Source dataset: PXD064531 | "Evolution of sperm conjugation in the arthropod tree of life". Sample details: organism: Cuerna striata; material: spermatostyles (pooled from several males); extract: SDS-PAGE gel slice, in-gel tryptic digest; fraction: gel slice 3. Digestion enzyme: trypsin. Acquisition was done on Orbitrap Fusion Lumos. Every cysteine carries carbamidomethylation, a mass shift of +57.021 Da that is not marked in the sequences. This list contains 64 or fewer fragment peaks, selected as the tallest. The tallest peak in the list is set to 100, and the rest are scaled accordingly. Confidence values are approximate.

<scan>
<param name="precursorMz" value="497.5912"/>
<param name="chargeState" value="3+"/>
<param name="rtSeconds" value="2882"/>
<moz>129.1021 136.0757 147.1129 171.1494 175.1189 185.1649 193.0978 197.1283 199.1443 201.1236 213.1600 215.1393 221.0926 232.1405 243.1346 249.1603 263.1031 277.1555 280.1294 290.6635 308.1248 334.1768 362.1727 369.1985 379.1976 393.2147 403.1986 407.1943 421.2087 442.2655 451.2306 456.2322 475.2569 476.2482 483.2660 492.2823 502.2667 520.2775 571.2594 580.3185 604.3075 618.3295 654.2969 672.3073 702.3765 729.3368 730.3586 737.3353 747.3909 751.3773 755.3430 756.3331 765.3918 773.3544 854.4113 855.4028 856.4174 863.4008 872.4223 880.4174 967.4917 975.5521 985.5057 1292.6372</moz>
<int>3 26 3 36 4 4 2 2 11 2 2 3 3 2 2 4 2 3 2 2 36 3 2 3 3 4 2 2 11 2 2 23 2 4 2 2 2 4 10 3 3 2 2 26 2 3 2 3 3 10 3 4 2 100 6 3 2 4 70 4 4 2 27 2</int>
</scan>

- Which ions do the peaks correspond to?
  y1: 175.1189
y2: 232.1405
y3: 369.1985
y4: 456.2322
y5: 571.2594
y6: 672.3073
y7: 773.3544
y8: 872.4223
y9: 985.5057
b2: 199.1443
y6-H2O: 654.2969
y7-H2O: 755.3430
y7-NH3: 756.3331
y8-H2O: 854.4113
y8-NH3: 855.4028
y9-H2O: 967.4917
a2: 171.1494
int LV-CO: 185.1649
int GY-CO: 193.0978
int VT: 201.1236
int LV: 213.1600
int GY: 221.0926
int YL-CO: 249.1603
int YL: 277.1555
int SGY: 308.1248
int GYL: 334.1768
int VSGY: 407.1943
int SGYL: 421.2087
immonium Y: 136.0757

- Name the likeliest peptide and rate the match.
  VVSGYLVTTDSHGR - firm